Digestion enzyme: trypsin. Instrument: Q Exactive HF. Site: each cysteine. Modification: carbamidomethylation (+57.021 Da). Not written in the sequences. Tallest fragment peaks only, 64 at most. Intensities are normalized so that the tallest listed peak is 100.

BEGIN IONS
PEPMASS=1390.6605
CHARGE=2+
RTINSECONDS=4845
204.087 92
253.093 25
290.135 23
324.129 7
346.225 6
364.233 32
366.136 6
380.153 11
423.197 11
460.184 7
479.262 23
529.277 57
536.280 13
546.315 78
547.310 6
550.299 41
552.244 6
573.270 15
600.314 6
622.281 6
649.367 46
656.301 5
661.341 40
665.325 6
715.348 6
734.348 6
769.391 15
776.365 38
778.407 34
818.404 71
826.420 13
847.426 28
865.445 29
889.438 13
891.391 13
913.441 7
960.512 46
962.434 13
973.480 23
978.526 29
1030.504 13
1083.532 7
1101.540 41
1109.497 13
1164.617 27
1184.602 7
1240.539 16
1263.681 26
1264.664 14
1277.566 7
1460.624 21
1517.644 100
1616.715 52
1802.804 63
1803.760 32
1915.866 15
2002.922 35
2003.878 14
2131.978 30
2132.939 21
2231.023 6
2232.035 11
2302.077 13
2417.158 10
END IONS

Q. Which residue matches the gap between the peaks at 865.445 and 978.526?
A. The match is leucine or isoleucine (L/I): gap 113.081, residue mass 113.084.

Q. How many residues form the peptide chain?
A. Length: 24 residues.

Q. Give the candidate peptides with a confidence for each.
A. ILHDAVESLWVGGYMFADDDGKWR (0.99)

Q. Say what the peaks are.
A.
mz,ion
546.315,y4
661.341,y5
776.365,y6
891.391,y7
962.434,y8
1109.497,y9
1240.539,y10
1460.624,y12
1517.644,y13
1616.715,y14
1802.804,y15
1915.866,y16
2002.922,y17
2131.978,y18
2231.023,y19
2302.077,y20
1277.566,y22^2+
364.233,b3
479.262,b4
550.299,b5
649.367,b6
778.407,b7
865.445,b8
978.526,b9
1164.617,b10
1263.681,b11
346.225,b3-H2O
847.426,b8-H2O
960.512,b9-H2O
253.093,internal HD
324.129,internal HDA
423.197,internal HDAV
2232.035,y19 isotope

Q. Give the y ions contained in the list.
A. y4, y5, y6, y7, y8, y9, y10, y12, y13, y14, y15, y16, y17, y18, y19, y20 and y22.

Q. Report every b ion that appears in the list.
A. b3, b4, b5, b6, b7, b8, b9, b10 and b11.

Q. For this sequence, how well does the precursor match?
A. Calculated m/z: 1390.6605; error: 0.0 ppm.